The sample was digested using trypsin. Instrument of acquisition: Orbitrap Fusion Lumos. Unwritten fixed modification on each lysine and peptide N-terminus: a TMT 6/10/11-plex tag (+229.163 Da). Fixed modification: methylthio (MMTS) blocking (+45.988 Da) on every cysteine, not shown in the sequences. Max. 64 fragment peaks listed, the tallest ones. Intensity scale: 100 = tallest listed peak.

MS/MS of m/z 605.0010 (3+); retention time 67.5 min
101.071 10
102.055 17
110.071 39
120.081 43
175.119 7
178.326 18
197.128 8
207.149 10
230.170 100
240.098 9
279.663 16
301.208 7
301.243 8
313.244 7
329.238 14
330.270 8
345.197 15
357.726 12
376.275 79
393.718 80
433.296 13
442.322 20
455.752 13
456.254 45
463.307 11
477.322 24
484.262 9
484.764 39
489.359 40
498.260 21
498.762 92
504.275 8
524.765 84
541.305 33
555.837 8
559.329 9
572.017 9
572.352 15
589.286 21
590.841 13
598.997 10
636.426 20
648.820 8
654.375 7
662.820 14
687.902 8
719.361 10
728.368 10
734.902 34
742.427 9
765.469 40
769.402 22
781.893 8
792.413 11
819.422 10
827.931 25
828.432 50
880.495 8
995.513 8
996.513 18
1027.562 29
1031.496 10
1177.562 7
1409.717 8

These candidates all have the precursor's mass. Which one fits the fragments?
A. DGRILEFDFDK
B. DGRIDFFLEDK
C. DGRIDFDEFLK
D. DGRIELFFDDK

Option C. Matched fragment ions of the b and y series: 5 for A, 8 for B, 15 for C and 5 for D.

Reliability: 0.99
What each peak is: 376.275 y1 | 489.359 y2 | 636.426 y3 | 765.469 y4 | 880.495 y5 | 1027.562 y6 | 734.902 y10^2+ | 345.197 b1 | 279.663 b3^2+ | 393.718 b5^2+ | 524.765 b7^2+ | 1177.562 b8 | 589.286 b8^2+ | 662.820 b9^2+ | 719.361 b10^2+ | 654.375 b4-NH3 | 769.402 b5-NH3 | 1031.496 b7-NH3 | 598.997 precursor-H2O^3+ | 102.055 immonium E | 120.081 immonium F | 230.170 tag ion